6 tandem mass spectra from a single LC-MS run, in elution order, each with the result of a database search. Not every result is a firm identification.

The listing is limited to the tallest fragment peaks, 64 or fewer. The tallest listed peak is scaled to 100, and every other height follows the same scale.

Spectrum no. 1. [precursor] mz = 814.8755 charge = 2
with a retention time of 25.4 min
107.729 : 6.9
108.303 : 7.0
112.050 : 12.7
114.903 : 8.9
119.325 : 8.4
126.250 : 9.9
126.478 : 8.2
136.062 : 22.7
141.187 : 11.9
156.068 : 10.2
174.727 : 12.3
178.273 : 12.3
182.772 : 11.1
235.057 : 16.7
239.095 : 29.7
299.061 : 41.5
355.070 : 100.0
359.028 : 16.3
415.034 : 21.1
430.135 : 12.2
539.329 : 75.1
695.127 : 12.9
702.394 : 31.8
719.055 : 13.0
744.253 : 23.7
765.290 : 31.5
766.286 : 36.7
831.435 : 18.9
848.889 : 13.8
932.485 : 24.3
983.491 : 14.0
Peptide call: MCVESFTEYPPLGR [0.90]
Mass error: -0.6 ppm | Explained intensity: 25%
Peak annotations: 235.057 = b2; 539.329 = y5; 702.394 = y6; 831.435 = y7; 932.485 = y8

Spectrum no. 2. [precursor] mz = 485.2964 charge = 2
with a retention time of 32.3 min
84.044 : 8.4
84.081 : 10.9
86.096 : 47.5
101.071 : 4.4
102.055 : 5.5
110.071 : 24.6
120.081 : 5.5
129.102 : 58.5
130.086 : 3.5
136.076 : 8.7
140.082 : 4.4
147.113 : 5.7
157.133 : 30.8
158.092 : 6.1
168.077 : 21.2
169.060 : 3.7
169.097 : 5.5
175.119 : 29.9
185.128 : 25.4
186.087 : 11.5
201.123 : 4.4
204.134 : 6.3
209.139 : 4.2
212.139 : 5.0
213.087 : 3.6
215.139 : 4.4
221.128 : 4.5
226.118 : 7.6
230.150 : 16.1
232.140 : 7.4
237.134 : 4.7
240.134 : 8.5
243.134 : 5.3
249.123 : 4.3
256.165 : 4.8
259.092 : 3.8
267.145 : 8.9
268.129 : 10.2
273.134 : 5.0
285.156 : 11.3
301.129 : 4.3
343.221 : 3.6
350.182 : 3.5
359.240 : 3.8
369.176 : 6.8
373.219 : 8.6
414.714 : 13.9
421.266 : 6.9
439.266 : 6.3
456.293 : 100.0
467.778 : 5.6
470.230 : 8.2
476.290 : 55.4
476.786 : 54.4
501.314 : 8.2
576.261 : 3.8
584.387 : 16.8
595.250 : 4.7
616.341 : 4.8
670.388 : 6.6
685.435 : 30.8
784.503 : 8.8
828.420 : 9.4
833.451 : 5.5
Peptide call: QGVTKPAIR [0.99]
Mass error: +1.6 ppm | Explained intensity: 67% | Peptide ends: one end was not made by the enzyme
Peak annotations: 84.044 = immonium Q-NH3; 84.081 = immonium K-NH3; 86.096 = immonium L/I; 101.071 = a1; 157.133 = AI-CO internal; 158.092 = a2; 168.077 = b2-H2O; 169.060 = b2-NH3; 169.097 = PA internal; 175.119 = y1; 185.128 = AI internal; 186.087 = b2; 201.123 = VT internal; 212.139 = TK-H2O internal; 230.150 = TK internal; 267.145 = b3-H2O; 268.129 = b3-NH3; 285.156 = b3; 343.221 = y6(2+); 359.240 = y3; 369.176 = b4-NH3; 421.266 = y8(2+); 439.266 = y4-NH3; 456.293 = y4; 476.290 = prec-H2O(2+); 476.786 = prec-NH3(2+); 584.387 = y5; 685.435 = y6; 784.503 = y7

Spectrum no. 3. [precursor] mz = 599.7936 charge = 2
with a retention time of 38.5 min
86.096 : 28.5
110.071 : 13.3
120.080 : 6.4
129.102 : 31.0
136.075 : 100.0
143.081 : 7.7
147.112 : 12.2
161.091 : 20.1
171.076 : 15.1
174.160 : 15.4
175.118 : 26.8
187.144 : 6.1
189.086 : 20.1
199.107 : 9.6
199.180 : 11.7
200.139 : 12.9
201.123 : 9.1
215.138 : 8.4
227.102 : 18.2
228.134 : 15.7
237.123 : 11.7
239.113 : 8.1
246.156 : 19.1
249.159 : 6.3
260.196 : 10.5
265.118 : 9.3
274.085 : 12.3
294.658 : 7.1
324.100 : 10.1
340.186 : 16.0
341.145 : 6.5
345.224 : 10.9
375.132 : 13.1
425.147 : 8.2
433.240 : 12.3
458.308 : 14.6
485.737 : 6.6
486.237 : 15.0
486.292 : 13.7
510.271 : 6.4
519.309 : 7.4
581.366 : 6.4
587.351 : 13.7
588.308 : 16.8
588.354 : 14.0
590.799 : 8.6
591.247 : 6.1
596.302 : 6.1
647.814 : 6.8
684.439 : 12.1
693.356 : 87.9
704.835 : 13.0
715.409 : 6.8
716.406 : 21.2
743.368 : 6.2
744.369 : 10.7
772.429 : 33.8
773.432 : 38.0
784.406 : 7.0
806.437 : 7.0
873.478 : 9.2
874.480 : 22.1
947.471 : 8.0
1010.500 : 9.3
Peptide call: GCYTGQEIVAR at M+2 [0.50]; or GCYTGQELVAR at M+2 [0.50]
Leucine and isoleucine cannot be told apart here.
Peak annotations, taking the likeliest candidate: 86.096 = immonium L/I; 136.075 = immonium Y; 175.118 = y1; 246.156 = y2; 324.100 = b3; 345.224 = y3; 425.147 = b4; 458.308 = y4; 587.351 = y5; 588.354 = y5 M+1; 715.409 = y6; 772.429 = y7; 773.432 = y7 M+1; 873.478 = y8; 874.480 = y8 M+1

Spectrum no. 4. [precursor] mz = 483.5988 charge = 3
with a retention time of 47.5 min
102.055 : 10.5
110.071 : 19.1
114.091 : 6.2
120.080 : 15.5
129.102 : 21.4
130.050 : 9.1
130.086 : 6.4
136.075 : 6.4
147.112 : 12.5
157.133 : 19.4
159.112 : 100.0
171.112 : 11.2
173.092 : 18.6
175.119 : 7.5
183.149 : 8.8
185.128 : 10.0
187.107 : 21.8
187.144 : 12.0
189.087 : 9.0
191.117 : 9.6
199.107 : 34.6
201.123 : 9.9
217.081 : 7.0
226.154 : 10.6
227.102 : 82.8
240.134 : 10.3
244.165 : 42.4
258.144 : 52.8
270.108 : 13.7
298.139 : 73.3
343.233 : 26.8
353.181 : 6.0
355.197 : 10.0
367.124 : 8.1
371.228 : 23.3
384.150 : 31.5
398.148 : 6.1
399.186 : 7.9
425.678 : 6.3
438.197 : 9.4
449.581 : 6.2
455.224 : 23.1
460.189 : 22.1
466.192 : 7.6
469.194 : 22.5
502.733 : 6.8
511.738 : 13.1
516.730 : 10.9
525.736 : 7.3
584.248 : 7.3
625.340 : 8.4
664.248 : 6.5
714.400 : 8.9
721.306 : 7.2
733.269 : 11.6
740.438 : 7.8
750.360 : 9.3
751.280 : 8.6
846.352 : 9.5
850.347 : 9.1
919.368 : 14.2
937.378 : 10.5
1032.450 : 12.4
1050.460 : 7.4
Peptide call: TPLADHVEVLEPK at M+1 [0.90]
Explained intensity: 21%
Peak annotations: 102.055 = immonium E; 110.071 = immonium H; 129.102 = y1-H2O; 130.086 = y1-NH3; 147.112 = y1; 171.112 = a2; 187.107 = y3(2+); 199.107 = b2; 226.154 = y2-H2O; 244.165 = y2; 355.197 = y3-H2O; 449.581 = y12(3+); 625.340 = y11(2+); 714.400 = y6

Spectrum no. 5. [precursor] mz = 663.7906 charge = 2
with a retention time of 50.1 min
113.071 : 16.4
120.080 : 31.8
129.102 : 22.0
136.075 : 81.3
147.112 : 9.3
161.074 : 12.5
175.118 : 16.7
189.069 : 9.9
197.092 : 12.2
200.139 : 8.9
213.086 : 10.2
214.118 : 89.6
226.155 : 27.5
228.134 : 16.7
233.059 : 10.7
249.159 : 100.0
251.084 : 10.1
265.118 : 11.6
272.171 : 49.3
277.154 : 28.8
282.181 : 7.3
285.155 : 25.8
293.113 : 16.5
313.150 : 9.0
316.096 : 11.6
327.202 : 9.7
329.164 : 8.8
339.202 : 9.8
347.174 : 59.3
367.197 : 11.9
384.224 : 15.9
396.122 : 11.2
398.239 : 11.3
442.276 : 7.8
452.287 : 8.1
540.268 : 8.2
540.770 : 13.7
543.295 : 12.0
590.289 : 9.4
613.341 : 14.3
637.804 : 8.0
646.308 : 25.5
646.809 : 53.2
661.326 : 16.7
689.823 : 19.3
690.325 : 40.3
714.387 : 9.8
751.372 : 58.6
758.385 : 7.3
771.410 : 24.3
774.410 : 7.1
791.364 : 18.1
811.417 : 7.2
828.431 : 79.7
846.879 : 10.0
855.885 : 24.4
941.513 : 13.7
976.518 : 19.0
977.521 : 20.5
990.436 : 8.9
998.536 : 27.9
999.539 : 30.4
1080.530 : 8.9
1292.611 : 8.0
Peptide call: GMFCETNPVPCK at M+1 [0.85]; or something else [0.15]
Explained intensity: 13%
Peak annotations: 120.080 = immonium F; 129.102 = y1-H2O; 147.112 = y1; 161.074 = a2; 189.069 = b2; 329.164 = y3-H2O; 347.174 = y3; 543.295 = y5; 758.385 = y7; 990.436 = y9

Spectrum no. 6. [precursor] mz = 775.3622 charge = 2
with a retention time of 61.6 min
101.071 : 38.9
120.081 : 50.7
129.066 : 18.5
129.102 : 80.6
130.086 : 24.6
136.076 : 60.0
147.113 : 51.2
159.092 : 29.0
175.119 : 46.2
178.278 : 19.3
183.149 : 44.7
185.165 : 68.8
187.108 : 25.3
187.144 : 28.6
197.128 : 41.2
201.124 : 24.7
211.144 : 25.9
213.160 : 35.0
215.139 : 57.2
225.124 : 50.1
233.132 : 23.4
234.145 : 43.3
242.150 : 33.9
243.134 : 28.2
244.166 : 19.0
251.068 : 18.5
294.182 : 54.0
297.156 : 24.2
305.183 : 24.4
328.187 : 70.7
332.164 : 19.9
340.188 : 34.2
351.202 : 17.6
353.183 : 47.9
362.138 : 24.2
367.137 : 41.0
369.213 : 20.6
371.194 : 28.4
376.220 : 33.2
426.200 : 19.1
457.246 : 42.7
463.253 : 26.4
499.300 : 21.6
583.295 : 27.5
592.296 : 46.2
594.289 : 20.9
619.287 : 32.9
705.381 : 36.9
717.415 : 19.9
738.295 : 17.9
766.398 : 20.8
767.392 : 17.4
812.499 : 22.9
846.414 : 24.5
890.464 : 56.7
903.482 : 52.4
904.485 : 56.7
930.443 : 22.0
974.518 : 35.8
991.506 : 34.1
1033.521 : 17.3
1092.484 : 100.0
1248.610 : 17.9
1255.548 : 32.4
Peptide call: ARFEDLNMDYFK at M+1 [0.80]; or something else [0.20]
Peak annotations: 120.081 = immonium F; 129.102 = y1-H2O; 130.086 = y1-NH3; 136.076 = immonium Y; 147.113 = y1; 294.182 = y2; 457.246 = y3; 619.287 = b5; 846.414 = b7; 930.443 = y7; 1092.484 = b9; 1255.548 = b10

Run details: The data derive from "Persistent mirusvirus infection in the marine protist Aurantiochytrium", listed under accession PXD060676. Conditions of this sample: organism: Aurantiochytrium limacinum; strain: ATCC MYA-1381. The proteins were cleaved with trypsin. The fragmentation method was HCD, and the measurements were made on Orbitrap Fusion Lumos.